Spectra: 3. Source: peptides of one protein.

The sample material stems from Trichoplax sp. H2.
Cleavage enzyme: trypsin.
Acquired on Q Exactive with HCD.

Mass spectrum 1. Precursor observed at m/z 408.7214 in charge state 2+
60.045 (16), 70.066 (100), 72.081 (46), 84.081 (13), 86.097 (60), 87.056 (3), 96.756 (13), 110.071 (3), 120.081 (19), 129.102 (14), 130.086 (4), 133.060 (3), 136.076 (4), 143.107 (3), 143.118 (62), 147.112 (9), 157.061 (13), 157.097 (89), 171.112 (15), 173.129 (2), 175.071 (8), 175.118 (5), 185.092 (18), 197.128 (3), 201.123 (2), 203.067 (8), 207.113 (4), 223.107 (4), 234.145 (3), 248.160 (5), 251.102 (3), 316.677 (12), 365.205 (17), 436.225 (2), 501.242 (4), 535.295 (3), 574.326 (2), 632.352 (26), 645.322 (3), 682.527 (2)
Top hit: SPPVNFR [0.95]
Fragment annotation: 175.118 is y1 | 436.225 is y3 | 535.295 is y4 | 632.352 is y5 | 316.677 is y5++ | 365.205 is y6++ | 185.092 is b2 | 60.045 is a1 | 157.097 is a2 | 197.128 is int. PV | 70.066 is immonium P | 72.081 is immonium V | 87.056 is immonium N | 120.081 is immonium F

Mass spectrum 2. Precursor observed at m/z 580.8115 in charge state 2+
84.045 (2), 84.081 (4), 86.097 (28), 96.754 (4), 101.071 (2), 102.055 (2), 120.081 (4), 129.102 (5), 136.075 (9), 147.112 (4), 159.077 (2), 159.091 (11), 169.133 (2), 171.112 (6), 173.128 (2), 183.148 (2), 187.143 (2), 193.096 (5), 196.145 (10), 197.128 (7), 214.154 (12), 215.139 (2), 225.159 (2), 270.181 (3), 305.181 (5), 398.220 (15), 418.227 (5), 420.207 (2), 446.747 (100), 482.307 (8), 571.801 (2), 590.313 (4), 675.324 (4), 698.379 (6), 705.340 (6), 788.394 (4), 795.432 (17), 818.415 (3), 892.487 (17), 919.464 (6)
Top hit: QITLDGIDGTK [0.99]
Fragment annotation: 147.112 is y1 | 305.181 is y3 | 420.207 is y4 | 590.313 is y6 | 705.340 is y7 | 919.464 is y9 | 129.102 is y1-H2O | 101.071 is a1 | 214.154 is a2 | 571.801 is prec-H2O++ | 84.045 is immonium Q-NH3 | 84.081 is immonium K-NH3 | 86.097 is immonium L/I
Looks chimeric with: IGVPPSEPLPR (2+), giving 171.112 is b2 | 270.181 is b3 | 482.307 is y4 | 698.379 is y6 | 795.432 is y7 | 892.487 is y8

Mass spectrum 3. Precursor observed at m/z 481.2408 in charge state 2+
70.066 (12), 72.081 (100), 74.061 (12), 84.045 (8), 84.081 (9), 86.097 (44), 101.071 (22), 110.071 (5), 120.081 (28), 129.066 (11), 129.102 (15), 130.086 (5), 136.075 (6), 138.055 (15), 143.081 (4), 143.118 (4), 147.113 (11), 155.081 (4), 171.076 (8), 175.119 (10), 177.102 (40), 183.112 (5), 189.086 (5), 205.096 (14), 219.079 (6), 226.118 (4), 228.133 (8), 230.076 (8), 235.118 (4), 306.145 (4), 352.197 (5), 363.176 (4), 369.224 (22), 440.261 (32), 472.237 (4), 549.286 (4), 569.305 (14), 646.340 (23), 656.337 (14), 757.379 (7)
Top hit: GFTSEAPPR [0.99]
Fragment annotation: 175.119 is y1 | 369.224 is y3 | 440.261 is y4 | 569.305 is y5 | 656.337 is y6 | 757.379 is y7 | 205.096 is b2 | 306.145 is b3 | 352.197 is y3-NH3 | 177.102 is a2 | 472.237 is prec-H2O++ | 70.066 is immonium P | 74.061 is immonium T | 84.045 is immonium E-H2O | 120.081 is immonium F

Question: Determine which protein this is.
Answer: Uncharacterized protein (TRIADDRAFT_56157, B3RXC1, Trichoplax adhaerens).

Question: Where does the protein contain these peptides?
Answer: GFTSEAPPR (309-317), SPPVNFR (318-324), QITLDGIDGTK (569-579).

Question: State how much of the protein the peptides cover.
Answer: The peptides cover 27 of the 715 residues, i.e. 4%.